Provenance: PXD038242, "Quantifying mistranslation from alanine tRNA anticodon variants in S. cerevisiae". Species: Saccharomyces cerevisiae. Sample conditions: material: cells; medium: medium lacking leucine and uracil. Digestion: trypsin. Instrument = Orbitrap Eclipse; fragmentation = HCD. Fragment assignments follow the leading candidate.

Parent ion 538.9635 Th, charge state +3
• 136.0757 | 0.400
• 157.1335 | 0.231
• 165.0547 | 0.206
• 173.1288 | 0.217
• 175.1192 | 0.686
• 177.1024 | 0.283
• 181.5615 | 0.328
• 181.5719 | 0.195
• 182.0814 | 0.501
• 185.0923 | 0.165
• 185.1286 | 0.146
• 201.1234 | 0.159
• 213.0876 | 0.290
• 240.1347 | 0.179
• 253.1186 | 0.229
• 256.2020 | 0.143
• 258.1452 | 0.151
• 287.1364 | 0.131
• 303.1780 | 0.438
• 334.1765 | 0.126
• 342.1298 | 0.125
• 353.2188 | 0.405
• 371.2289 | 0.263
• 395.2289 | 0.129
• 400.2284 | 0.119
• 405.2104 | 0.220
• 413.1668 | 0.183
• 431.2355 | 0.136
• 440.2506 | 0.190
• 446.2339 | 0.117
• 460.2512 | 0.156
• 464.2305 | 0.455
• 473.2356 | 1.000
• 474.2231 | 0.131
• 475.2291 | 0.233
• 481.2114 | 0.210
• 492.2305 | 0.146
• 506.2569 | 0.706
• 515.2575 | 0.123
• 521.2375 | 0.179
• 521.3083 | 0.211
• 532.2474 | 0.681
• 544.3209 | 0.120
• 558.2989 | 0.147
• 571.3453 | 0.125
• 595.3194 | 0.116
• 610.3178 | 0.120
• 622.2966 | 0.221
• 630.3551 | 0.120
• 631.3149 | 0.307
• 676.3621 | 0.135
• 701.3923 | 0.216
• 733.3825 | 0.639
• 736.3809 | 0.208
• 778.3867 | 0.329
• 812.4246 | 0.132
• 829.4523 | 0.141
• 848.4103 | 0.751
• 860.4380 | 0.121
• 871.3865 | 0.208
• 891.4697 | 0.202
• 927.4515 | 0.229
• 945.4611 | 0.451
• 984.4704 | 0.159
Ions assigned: 175.1192 y1; 405.2104 y3; 506.2569 y4; 676.3621 y5; 733.3825 y6; 848.4103 y7; 945.4611 y8; 473.2356 y8²⁺; 201.1234 b2; 371.2289 b3; 571.3453 b5; 287.1364 y2-NH3; 927.4515 y8-H2O; 464.2305 y8-H2O²⁺; 353.2188 b3-H2O; 173.1288 a2
Rank 1: LSK(+42.01)ISVPDGK(+42.01)TTER (90%)
Modifications: acetylation on K3 and acetylation on K10; Chemical formula: C69H119N19O25; Precursor error: +3.8 ppm; Intensity explained: 40%; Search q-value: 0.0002; Protein: Vacuolar transporter chaperone 3 complex subunit 3 (VTC3, Q02725); Residues: 588-601; Neutral mass: 1613.869 Da